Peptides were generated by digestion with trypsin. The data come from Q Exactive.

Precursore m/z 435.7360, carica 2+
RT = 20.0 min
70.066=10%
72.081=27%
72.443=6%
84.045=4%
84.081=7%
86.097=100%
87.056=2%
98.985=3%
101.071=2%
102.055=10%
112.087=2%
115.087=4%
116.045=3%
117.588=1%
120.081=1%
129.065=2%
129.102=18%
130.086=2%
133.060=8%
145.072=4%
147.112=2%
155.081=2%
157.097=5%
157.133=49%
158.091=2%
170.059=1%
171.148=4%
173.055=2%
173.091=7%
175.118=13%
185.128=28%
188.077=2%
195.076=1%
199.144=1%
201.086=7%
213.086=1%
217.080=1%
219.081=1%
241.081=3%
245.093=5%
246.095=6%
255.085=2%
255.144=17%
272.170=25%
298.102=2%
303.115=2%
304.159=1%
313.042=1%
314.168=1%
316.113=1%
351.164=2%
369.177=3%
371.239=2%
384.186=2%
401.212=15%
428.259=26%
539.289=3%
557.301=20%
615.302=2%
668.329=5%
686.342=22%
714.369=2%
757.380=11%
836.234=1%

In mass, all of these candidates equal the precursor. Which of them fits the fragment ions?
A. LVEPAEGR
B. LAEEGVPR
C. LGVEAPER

Option B.

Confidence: 99%
Peak labels:
175.118: y1
272.170: y2
371.239: y3
428.259: y4
557.301: y5
686.342: y6
757.380: y7
185.128: b2
314.168: b3
158.091: y1-NH3
255.144: y2-NH3
539.289: y5-H2O
668.329: y6-H2O
157.133: a2
129.102: int GV-CO
157.097: int GV
173.091: int AE-CO
201.086: int AE
298.102: int EEG-H2O
316.113: int EEG
70.066: P immonium
72.081: V immonium
84.045: E-H2O immonium
86.097: L/I immonium
102.055: E immonium
112.087: R-NH3 immonium